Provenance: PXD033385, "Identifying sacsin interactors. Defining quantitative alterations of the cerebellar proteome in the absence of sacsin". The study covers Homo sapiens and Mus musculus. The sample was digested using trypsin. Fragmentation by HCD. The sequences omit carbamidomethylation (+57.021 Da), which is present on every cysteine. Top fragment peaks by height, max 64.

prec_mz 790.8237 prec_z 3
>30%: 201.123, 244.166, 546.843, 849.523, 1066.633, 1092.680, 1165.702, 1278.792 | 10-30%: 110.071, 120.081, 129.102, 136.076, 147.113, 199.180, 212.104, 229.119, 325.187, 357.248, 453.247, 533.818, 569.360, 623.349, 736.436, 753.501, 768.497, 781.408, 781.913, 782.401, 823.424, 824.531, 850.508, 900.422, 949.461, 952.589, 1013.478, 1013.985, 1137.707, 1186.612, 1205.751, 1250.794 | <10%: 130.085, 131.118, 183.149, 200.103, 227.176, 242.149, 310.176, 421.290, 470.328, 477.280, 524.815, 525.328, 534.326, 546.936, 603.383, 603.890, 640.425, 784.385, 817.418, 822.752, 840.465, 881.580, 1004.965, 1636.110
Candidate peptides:
  LLGRVTIAQGGVLPNIQAVLLPK - 99%
Elemental formula: C109H192N30O28
Theoretical neutral mass: 2369.4522 Da
Intensity explained: 66%
Bond coverage: 14 of 22
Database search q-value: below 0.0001
Matched peaks:
m/z 129.102: y1-H2O
m/z 130.085: y1-NH3
m/z 147.113: y1
m/z 199.180: a2
m/z 200.103: AQ internal
m/z 201.123: VT internal
m/z 212.104: PN internal
m/z 227.176: b2
m/z 242.149: IQ internal
m/z 244.166: y2
m/z 325.187: LPN internal
m/z 357.248: y3
m/z 453.247: PNIQ internal
m/z 470.328: y4
m/z 524.815: b11-H2O^2+
m/z 533.818: b11^2+
m/z 546.843: y10^2+
m/z 603.383: y11^2+
m/z 603.890: y11^2+ isotope
m/z 623.349: PNIQAV internal
m/z 640.425: b6
m/z 736.436: b15-H2O^2+
m/z 753.501: b7
m/z 768.497: y7
m/z 824.531: b8
m/z 881.580: y8
m/z 952.589: b9
m/z 1066.633: b11
m/z 1092.680: y10
m/z 1137.707: a12
m/z 1165.702: b12
m/z 1205.751: y11
m/z 1250.794: a13
m/z 1278.792: b13